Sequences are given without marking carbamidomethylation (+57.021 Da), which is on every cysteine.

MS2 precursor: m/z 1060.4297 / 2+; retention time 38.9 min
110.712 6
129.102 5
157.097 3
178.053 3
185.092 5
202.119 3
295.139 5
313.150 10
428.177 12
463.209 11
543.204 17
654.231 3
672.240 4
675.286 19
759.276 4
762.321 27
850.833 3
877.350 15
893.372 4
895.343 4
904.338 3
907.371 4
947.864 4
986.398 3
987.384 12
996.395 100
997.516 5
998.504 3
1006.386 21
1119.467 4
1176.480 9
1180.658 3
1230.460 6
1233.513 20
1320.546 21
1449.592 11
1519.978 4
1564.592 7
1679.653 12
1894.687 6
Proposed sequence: GAPSQDDESGGIEDSPDRGAC (confidence 0.99)
Molecular formula: C81H126N26O39S; Intensity explained: 85%; Bonds covered: 16 of 20; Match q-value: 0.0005; Source protein: Band 4.1-like protein 1 (EPB41L1, Q9H4G0); Residues: 664-684; Protein's organism: Homo sapiens
What each peak is:
y4: 463.209
y6: 675.286
y7: 762.321
y8: 877.350
y9: 1006.386
y10: 1119.467
y11: 1176.480
y12: 1233.513
y13: 1320.546
y14: 1449.592
y15: 1564.592
y16: 1679.653
y17++: 904.338
y18++: 947.864
y19++: 996.395
b4: 313.150
b18++: 907.371
y17-H2O++: 895.343
y19-H2O++: 987.384
b4-H2O: 295.139
b7-NH3: 654.231
internal PS-CO: 157.097
internal PS: 185.092
internal PSQD: 428.177
internal PSQDD: 543.204

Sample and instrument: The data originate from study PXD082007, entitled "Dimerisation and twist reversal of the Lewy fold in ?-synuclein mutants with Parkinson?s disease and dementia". The sample comes from Homo sapiens. Conditions of this sample: material: brain; extract: sarkosyl-insoluble fraction; method: label-free LC-MS/MS, Q Exactive Plus. The protease here was trypsin. Acquired with HCD fragmentation.